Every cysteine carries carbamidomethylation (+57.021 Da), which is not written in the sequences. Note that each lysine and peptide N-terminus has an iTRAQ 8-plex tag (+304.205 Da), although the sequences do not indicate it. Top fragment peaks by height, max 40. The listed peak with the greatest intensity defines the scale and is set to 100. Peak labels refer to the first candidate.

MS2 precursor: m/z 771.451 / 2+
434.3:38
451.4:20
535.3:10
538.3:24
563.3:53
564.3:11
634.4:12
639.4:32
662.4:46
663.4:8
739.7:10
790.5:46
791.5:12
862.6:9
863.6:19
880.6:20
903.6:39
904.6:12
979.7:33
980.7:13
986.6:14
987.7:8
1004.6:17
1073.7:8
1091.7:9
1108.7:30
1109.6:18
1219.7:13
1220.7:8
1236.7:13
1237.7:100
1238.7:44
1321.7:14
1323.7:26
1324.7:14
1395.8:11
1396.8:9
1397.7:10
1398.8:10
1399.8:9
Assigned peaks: y1 (451.4), y2 (538.3), y3 (639.4), y5 (880.6), y6 (979.7), y7 (1108.7), b1 (434.3), b2 (563.3), b3 (662.4), b4 (790.5), b5 (903.6), b6 (1004.6), y5-H2O (862.6), y5-NH3 (863.6), b6-H2O (986.6), b7-H2O (1073.7), a2 (535.3), a3 (634.4), b7 or y7-NH3 (1091.7), b2 M+1 (564.3), b3 M+1 (663.4), b4 M+1 (791.5), b5 M+1 (904.6), y6 M+1 (980.7), y7 M+1 (1109.6)
First choice: EEVQLTSK (prob. 0.99)
Theoretical neutral mass: 1540.8922 Da; Explained intensity: 65%; Backbone bonds with an ion: 7 of 7; Measured neutral mass: 1540.887 Da

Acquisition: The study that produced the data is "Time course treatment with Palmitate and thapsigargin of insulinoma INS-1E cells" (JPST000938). The analysed material came from Rattus rattus. The sample: material: INS-1E insulinoma cells; strain: INS-1E. enzyme=trypsin. Data were collected with CID fragmentation on LTQ Orbitrap Velos. Fragment masses are of low resolution, good to about 0.5 m/z.